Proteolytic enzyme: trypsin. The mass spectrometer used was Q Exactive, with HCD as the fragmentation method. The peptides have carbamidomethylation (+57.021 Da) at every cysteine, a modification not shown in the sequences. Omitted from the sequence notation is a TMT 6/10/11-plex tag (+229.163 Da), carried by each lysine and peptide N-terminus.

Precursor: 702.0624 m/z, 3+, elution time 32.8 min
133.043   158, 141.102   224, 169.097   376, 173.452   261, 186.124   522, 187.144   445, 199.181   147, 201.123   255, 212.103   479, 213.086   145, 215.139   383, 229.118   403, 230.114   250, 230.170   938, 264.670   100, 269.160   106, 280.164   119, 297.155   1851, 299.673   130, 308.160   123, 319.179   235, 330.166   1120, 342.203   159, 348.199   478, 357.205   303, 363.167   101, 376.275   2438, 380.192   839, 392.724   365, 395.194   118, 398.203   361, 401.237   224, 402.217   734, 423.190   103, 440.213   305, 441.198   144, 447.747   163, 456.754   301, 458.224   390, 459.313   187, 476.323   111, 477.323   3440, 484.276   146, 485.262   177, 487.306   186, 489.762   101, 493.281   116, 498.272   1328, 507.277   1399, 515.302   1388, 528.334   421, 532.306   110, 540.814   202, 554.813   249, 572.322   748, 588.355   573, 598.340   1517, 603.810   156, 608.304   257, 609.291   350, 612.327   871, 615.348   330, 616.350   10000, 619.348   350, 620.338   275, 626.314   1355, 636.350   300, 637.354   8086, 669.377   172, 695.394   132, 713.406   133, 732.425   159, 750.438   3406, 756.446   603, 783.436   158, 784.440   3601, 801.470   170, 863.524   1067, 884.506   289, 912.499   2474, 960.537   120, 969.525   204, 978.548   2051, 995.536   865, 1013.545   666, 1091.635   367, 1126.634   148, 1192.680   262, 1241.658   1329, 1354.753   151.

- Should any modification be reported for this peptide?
  Negative.

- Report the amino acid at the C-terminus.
  Lysine [K].

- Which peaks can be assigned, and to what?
  y1 +K at 376.275 | y2 +T at 477.323 | y3 +C at 637.354 | y3^2 at 319.179 | y4 +L at 750.438 | y5 +L at 863.524 | y6 +D at 978.548 | y7 +L at 1091.635 | y8 +T at 1192.680 | b2 +GD at 402.217 | b3 +L at 515.302 | b4 +T at 616.350 | b5 +P at 713.406 | b6 +A at 784.440 | b7 +Q at 912.499 | b8 +T at 1013.545 | b9 +L at 1126.634 | b10 +D at 1241.658 | b11 +L at 1354.753 | y2-H2O at 459.313 | y3-H2O at 619.348 | y4-H2O at 732.425 | y6-H2O at 960.537 | b4-H2O at 598.340 | b5-H2O at 695.394 | b8-H2O at 995.536 | a3 at 487.306 | a4 at 588.355 | a6 at 756.446 | a7 at 884.506 | int. PA-CO at 141.102 | int. PA at 169.097 | int. LT-CO at 187.144 | int. DL-CO at 201.123 | int. QT-H2O at 212.103 | int. LT at 215.139 | int. DL at 229.118 | int. QT at 230.114 | int. PAQ at 297.155 | int. DLT at 330.166 | int. LDL at 342.203 | int. TPAQ at 398.203 | int. QTLD at 458.224 | int. PAQTLD at 626.314 | Imm-C(cam) at 133.043 | tag ion at 230.170

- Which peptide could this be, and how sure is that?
  #1 GDLTPAQTLDLLCTK [99%]

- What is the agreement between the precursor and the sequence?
  Error in ppm: +0.1 (calculated m/z 702.0623).

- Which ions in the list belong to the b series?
  b2, b3, b4, b5, b6, b7, b8, b9, b10 and b11.

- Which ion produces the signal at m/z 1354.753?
  The peak at m/z 1354.753 is assigned to b11, which represents the first 11 residues (GDLTPAQTLDL), charge 1+.

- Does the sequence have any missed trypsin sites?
  Zero.